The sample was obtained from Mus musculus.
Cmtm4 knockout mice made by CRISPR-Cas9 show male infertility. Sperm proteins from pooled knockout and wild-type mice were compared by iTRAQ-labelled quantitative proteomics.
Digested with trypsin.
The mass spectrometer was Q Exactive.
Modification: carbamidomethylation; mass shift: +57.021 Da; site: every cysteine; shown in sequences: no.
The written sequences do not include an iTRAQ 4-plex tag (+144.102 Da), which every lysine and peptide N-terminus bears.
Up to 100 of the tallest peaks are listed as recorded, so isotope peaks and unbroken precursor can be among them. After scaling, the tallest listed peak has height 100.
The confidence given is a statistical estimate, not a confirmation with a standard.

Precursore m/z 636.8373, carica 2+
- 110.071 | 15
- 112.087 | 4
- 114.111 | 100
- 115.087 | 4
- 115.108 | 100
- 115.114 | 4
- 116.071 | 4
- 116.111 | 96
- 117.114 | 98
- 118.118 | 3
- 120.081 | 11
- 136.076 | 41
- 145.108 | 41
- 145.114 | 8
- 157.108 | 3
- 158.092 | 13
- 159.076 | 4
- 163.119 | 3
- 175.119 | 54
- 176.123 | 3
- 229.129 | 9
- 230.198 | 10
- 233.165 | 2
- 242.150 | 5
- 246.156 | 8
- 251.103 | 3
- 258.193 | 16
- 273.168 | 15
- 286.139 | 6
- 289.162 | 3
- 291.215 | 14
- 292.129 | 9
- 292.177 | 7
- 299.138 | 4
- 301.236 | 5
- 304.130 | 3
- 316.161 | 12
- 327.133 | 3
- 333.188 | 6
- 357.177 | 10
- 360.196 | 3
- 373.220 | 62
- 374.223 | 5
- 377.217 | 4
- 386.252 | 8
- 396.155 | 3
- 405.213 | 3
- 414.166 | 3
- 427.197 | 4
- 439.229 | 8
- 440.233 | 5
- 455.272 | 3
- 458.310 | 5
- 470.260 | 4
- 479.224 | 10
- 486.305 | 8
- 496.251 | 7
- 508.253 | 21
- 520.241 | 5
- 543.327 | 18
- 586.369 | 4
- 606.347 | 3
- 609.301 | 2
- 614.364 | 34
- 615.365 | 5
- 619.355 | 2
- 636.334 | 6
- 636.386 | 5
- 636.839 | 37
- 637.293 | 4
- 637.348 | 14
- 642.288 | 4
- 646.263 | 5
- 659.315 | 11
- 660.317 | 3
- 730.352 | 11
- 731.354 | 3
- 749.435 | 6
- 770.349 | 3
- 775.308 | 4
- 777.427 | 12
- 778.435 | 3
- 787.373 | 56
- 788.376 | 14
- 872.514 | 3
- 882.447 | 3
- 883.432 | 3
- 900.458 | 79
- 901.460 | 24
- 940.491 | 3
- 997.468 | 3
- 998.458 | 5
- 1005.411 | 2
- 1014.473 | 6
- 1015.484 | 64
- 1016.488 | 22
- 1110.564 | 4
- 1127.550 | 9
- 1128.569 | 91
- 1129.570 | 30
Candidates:
- LDLGAYYSAR (confidence 99%)
Modified residues: only the fixed ones
Theoretical neutral mass: 1271.6632 Da
Protein match: NADH dehydrogenase [ubiquinone] 1 beta subcomplex subunit 10 (Ndufb10, Q9DCS9)
Organism: Mus musculus
Residues the ladder does not order: none
Fragment annotation:
112.087  immonium R-NH3
114.111  reporter
115.108  reporter
115.114  reporter
116.111  reporter
117.114  reporter
118.118  reporter isotope
136.076  immonium Y
145.108  tag ion
157.108  y1-H2O
158.092  y1-NH3
159.076  internal SA
175.119  y1
176.123  y1 isotope
229.129  y2-NH3
230.198  a1
242.150  internal LGA
246.156  y2
251.103  internal YS
258.193  b1
286.139  internal DLG
292.129  internal GAY
299.138  internal YY-CO
316.161  y3-NH3
327.133  internal YY
333.188  y3
357.177  internal DLGA
373.220  b2
374.223  b2 isotope
396.155  internal YYS-H2O
405.213  internal LGAY
414.166  internal YYS
458.310  a3
479.224  y4-NH3
486.305  b3
496.251  y4
543.327  b4
586.369  a5
614.364  b5
615.365  b5 isotope
636.839  p^2
642.288  y5-NH3
659.315  y5
660.317  y5 isotope
730.352  y6
731.354  y6 isotope
749.435  a6
770.349  y7-NH3
777.427  b6
778.435  b6 isotope
787.373  y7
788.376  y7 isotope
882.447  y8-H2O
883.432  y8-NH3
900.458  y8
901.460  y8 isotope
940.491  b7
997.468  y9-H2O
998.458  y9-NH3
1015.484  y9
1016.488  y9 isotope